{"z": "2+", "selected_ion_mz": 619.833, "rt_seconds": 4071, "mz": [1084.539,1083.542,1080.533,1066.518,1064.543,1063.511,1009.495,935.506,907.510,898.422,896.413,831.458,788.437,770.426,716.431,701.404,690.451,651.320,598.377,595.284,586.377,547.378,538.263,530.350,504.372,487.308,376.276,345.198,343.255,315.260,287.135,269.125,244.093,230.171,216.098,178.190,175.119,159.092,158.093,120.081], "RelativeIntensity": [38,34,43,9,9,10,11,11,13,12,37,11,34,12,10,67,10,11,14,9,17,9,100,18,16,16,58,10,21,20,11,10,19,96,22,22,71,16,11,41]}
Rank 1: [+229.1629]-LGSVDSFER
Reliability: secure
Molecular formula: C51[13C]4H88N13[15N]O18; Share of listed intensity explained: 58%; Bonds covered: 7 of 8; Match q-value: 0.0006; Source protein: TBC1 domain family member 4 (TBC1D4, O60343); Residues: 586-594; Observed mass: 1237.651 Da; Order taken from the database: G2-S3
Fragment ions: F immonium at 120.081, y1-17 at 158.093, y1 at 175.119, tag ion at 230.171, y2-17 at 287.135, a1 at 315.260, b1 at 343.255, b3 at 487.308, y4 at 538.263, b4 at 586.377, b5 at 701.404, b6-18 at 770.426, b6 at 788.437, y8 at 896.413, a7 at 907.510, b7 at 935.506, b8 at 1064.543

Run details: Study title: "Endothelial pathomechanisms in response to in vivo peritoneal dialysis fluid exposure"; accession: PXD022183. The material is from Homo sapiens. The peptides come from proteins digested with trypsin. For these measurements the instrument was Q Exactive and fragmentation was done by HCD.